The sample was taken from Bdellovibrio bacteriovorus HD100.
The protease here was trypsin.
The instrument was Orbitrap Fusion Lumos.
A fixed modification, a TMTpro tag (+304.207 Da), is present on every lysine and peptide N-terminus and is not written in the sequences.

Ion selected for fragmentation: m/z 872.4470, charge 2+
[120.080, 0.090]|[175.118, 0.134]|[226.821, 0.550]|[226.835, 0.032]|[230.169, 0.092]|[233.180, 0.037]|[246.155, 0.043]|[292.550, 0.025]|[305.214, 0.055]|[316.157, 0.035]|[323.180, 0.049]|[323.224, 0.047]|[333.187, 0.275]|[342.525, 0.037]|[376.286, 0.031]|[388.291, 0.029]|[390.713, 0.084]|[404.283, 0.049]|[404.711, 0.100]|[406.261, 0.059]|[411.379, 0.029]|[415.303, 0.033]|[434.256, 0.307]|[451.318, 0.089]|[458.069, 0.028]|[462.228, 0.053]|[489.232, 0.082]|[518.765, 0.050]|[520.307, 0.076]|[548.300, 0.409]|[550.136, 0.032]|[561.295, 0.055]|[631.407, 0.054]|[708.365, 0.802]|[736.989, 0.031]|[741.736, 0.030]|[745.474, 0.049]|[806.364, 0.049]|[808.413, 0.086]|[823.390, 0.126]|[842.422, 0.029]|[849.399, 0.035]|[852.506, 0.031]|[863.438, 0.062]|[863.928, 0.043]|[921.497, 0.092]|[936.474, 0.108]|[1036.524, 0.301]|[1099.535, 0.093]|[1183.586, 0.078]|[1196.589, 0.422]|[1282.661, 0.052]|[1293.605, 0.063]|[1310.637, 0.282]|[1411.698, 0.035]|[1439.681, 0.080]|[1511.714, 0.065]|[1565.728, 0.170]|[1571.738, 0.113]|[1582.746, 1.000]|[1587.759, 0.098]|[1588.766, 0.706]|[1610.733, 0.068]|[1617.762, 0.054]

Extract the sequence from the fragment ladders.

Given a precursor m/z of 872.4470 and a charge of 2+, the neutral mass equals 1742.879 Da.

y ladder, read from the C-terminal end, beginning with water plus a proton (19.018):
y1 175.118: +156.100 = R
y2 246.155: +71.037 = A
y3 333.187: +87.032 = S
y4 462.228: +129.041 = E
y5 561.295: +99.067 = V
y6 708.365: +147.070 = F
y7 823.390: +115.025 = D
y8 936.474: +113.084 = L/I
y9 1099.535: +163.061 = Y
y10 1196.589: +97.054 = P
y11 1310.637: +114.048 = N
Remainder from the last y ion to MH+: 433.25 = E with the terminal +304.21

Start at 1.007 (a proton) and follow the b series from the N-terminus:
b1 434.256: +433.249 = E with the terminal +304.21
b2 548.300: +114.044 = N
b4 808.413: +260.113 = a gap, perhaps L/I + M(+15.99), or P + Y
b5 921.497: +113.084 = L/I
b6 1036.524: +115.027 = D
b7 1183.586: +147.062 = F
b8 1282.661: +99.075 = V
b9 1411.698: +129.037 = E
What remains between the final b ion and the whole peptide (MH+, less water)? 314.18 = a stretch that the mass alone does not identify

The matched peptide reads ENPYLDFVESAR and has a calculated mass of 1742.880 Da. The ladders do not distinguish L from I.

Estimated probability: 99%
Annotation:
F immonium: 120.080
y1: 175.118
y2: 246.155
whole tag: 305.214
y3-NH3: 316.157
y3: 333.187
a1: 406.261
b1: 434.256
y4: 462.228
int PYLD: 489.232
a2: 520.307
b2: 548.300
y5: 561.295
y6: 708.365
y7-NH3: 806.364
b4: 808.413
y7: 823.390
precursor-H2O^2: 863.438
precursor-NH3^2: 863.928
b5: 921.497
y8: 936.474
b6: 1036.524
y9: 1099.535
b7: 1183.586
y10: 1196.589
b8: 1282.661
y11-NH3: 1293.605
y11: 1310.637
b9: 1411.698